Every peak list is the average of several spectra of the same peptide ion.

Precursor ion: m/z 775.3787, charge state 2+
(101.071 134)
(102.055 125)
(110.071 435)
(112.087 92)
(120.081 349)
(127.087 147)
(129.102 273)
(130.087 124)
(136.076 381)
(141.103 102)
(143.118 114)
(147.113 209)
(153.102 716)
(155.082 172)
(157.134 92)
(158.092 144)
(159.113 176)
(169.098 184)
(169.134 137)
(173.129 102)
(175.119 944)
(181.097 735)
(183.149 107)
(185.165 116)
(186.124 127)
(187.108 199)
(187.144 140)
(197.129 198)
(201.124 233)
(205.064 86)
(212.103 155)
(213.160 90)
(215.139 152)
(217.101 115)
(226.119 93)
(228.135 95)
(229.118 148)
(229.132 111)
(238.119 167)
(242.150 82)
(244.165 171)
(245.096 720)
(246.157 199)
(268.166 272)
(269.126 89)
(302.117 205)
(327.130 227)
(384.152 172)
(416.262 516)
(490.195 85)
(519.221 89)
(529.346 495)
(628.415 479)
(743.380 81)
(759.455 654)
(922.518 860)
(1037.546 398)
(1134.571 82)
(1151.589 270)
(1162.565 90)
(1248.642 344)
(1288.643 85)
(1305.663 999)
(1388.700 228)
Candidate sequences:
1. PM(ox)GPNDYMVIGLAR, 99%
Elemental formula: C67H108N18O20S2; Calculated monoisotopic mass: 1548.7429 Da; Explained intensity: 67%; Bond coverage: 11 of 13; Protein match: PTS system mannose-specific EIIAB component (manX, P69797); Species: Escherichia coli; Residues the ladder does not order: P1-M2, G11-L12
Identified fragments: 1305.663 (y12), 175.119 (y1), 922.518 (y8), 181.097 (b2-CH4SO), 245.096 (b2), 759.455 (y7), 416.262 (y4), 529.346 (y5), 628.415 (y6), 1037.546 (y9), 136.076 (immonium Y), 1248.642 (y11), 1151.589 (y10), 1388.700 (y13-CH4SO), 327.130 (internal PND), 302.117 (b3), 246.157 (y2), 384.152 (internal GPND), 155.082 (internal GP), 238.119 (b3-CH4SO), 212.103 (internal PN), 127.087 (internal GP-CO), 158.092 (y1-NH3), 185.165 (internal VI-CO), 217.101 (a2), 229.132 (y2-NH3), 112.087 (immonium R-NH3), 213.160 (internal VI), 269.126 (internal GPN), 205.064 (internal M(ox)G), 490.195 (internal PNDY), 1288.643 (y12-NH3), 242.150 (internal GLA), 1134.571 (y10-NH3), 743.380 (parent-CH4SO²⁺)

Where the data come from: The origin of the sample is Escherichia coli. MS/MS fragmentation: HCD.